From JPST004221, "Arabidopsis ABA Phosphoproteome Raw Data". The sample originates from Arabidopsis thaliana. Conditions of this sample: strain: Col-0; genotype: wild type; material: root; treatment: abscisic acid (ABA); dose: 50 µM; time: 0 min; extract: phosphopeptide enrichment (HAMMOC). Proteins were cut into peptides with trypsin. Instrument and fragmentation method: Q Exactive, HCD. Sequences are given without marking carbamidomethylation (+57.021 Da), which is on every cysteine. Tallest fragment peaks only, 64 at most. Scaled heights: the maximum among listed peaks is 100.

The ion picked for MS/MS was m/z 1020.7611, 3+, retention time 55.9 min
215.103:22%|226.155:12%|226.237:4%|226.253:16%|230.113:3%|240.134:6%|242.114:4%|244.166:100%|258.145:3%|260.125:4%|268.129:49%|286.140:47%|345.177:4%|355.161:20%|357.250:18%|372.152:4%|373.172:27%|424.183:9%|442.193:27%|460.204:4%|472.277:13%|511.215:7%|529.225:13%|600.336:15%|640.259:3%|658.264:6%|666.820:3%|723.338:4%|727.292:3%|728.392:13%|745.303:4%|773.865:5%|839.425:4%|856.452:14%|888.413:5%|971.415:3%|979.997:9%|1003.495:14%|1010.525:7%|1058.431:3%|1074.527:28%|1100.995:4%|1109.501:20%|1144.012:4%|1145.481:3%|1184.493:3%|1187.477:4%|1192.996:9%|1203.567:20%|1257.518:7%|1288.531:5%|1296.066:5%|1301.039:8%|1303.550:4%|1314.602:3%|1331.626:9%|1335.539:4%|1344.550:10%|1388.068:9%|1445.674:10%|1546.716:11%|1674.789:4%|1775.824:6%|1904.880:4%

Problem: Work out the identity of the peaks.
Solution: 244.166 y(2) | 357.250 y(3) | 472.277 y(4) | 600.336 y(5) | 728.392 y(6) | 856.452 y(7) | 1003.495 y(8) | 1074.527 y(9) | 1203.567 y(10) | 1331.626 y(11) | 1445.674 y(12) | 723.338 y(12) 2+ | 1546.716 y(13) | 773.865 y(13) 2+ | 1674.789 y(14) | 1775.824 y(15) | 888.413 y(15) 2+ | 1904.880 y(16) | 1109.501 y(19) 2+ | 1192.996 y(20) 2+ | 1257.518 y(21) 2+ | 1301.039 y(22) 2+ | 1344.550 y(23) 2+ | 1388.068 y(24) 2+ | 215.103 b(2) | 286.140 b(3) | 373.172 b(4) | 460.204 b(5) | 226.155 y(2)-H2O | 839.425 y(7)-NH3 | 1010.525 y(9)-CH4SO | 1314.602 y(11)-NH3 | 1100.995 y(19)-NH3 2+ | 1144.012 y(20)-H3PO4 2+ | 1184.493 y(20)-NH3 2+ | 1335.539 y(23)-H2O 2+ | 268.129 b(3)-H2O | 355.161 b(4)-H2O | 442.193 b(5)-H2O | 529.225 b(6)-H2O | 658.264 b(7)-H2O | 745.303 b(8)-H3PO4 | 1058.431 b(11)-H3PO4 | 1187.477 b(12)-H3PO4 | 258.145 a(3) | 345.177 a(4) | 230.113 int. TQ | 242.114 int. TAS-H2O | 260.125 int. TAS | 372.152 int. NQE

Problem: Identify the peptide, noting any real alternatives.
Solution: {"[Acetyl]-ATASSSES[Phospho]PSEETQTNQEAM[Oxidation]QQQDLPK": "98%"}

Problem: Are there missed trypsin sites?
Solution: Missed cleavages: none.

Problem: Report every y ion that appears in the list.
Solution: y2, y3, y4, y5, y6, y7, y8, y9, y10, y11, y12, y13, y14, y15, y16, y19, y20, y21, y22, y23 and y24.